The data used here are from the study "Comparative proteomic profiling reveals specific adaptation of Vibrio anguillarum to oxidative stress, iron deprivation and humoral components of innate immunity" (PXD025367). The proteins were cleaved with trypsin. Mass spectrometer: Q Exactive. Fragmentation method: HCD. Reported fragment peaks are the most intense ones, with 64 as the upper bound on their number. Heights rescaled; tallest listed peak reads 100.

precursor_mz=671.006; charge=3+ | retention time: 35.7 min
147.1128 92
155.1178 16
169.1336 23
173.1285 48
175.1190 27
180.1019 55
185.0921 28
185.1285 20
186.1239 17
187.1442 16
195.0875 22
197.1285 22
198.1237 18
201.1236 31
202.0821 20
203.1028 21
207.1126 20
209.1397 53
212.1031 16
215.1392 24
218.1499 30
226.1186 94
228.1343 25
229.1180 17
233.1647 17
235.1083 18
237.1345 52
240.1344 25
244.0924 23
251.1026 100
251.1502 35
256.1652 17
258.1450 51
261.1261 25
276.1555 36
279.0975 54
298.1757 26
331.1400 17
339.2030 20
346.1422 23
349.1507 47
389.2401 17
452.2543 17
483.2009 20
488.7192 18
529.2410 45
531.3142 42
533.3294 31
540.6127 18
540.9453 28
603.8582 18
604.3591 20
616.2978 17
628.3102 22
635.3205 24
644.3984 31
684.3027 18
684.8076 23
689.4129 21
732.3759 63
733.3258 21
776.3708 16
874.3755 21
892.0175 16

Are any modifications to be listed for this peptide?
The answer is no.

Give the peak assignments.
y1 +K at 147.1128 | y2 +E at 276.1555 | y3 +L at 389.2401 | y5 +AA at 531.3142 | y6 +I at 644.3984 | y15+++ at 540.6127 | b2 +DY at 279.0975 | b4 +IH at 529.2410 | b5 +V at 628.3102 | b7 +MD at 874.3755 | b12++ at 684.3027 | b14++ +IA at 776.3708 | y2-H2O at 258.1450 | a2 at 251.1026 | internal-ADG at 244.0924 | internal-IAA at 256.1652 | internal-VMD at 346.1422 | internal-HVMD at 483.2009 | y15+++ isotope at 540.9453 | b12++ isotope at 684.8076

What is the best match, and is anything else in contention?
{"DYIHVMDLADGHIAALEK": "very high, 99%"}